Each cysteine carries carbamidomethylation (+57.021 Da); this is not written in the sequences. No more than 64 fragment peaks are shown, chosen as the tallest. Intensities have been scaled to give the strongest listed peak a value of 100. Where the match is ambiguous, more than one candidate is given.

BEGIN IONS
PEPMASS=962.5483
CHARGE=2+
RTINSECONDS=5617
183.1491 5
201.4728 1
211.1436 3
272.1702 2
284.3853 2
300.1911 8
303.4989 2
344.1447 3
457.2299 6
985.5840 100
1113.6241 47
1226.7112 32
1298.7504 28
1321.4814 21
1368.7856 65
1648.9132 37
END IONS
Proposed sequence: LVEDVAALQPSLFLGVPR - high
PTMs: none; Elemental formula: C89H146N22O25; Monoisotopic mass: 1923.0829 Da; Precursor mass error: -0.5 ppm; Explained intensity: 70%; Backbone bonds with an ion: 6 of 17; From protein: Long-chain-fatty-acid--CoA ligase (CHLRE_13g566650v5, A0A2K3CZB0); Residues: 308-325; Protein's organism: Chlamydomonas reinhardtii; Residues the ladder does not order: L1-D4, P10-V16, P17-R18
Annotation:
mz,ion
985.58,y9
1368.79,y13
1113.62,y10
1226.71,y11
457.23,b4
344.14,VED internal
272.17,y2

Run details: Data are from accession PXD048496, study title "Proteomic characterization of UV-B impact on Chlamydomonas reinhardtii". Sample source (organism): Chlamydomonas reinhardtii. Recorded for this sample: material: cells, membrane-enriched pellet; treatment: UV-B; time: 16 h; medium: High Salt Medium. enzyme=trypsin. What were the spectra measured on? Q Exactive HF.